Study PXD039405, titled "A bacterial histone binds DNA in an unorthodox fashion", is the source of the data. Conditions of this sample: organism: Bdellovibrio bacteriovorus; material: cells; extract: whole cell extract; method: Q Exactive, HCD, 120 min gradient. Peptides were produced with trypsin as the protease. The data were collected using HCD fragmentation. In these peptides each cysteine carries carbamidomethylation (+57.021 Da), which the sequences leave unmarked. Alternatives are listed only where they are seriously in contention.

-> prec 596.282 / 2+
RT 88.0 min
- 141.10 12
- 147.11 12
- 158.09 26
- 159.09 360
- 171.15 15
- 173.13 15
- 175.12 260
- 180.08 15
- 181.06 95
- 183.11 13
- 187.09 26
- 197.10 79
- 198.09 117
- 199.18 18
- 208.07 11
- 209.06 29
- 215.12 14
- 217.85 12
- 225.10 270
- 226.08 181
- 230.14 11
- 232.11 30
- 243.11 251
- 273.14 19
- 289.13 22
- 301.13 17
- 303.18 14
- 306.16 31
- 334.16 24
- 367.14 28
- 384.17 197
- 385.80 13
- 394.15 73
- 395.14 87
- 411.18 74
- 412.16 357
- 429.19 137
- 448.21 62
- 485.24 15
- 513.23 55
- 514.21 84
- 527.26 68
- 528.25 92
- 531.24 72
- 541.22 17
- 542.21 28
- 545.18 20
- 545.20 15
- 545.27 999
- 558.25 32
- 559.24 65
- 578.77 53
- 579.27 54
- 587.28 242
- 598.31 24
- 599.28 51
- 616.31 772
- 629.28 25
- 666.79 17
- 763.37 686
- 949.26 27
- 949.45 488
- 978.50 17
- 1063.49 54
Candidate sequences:
#1 QNWFAPTGDR, 99%
Modifications: none | Elemental formula: C53H74N16O16 | Monoisotopic mass: 1190.5469 Da | Intensity explained: 79% | Bond coverage: 7 of 9 | Protein: PilZ domain-containing protein (B9G79_06625, A0A1Z3N715) | Taxon: Bdellovibrio bacteriovorus | Neutral mass: 1190.549 Da
Matched peaks: 158.09 is y1-NH3; 159.09 is immonium W; 175.12 is y1; 215.12 is a2; 225.10 is b2-H2O; 226.08 is b2-NH3; 243.11 is b2; 273.14 is y5(2+); 301.13 is internal-NW; 306.16 is internal-WF-CO; 334.16 is internal-WF; 411.18 is b3-H2O; 412.16 is b3-NH3; 429.19 is b3; 448.21 is y4; 527.26 is y5-H2O; 528.25 is y5-NH3; 545.27 is y5; 558.25 is b4-H2O; 587.28 is parent-H2O(2+); 599.28 is y6-NH3; 616.31 is y6; 629.28 is b5-H2O; 763.37 is y7; 949.45 is y8; 1063.49 is y9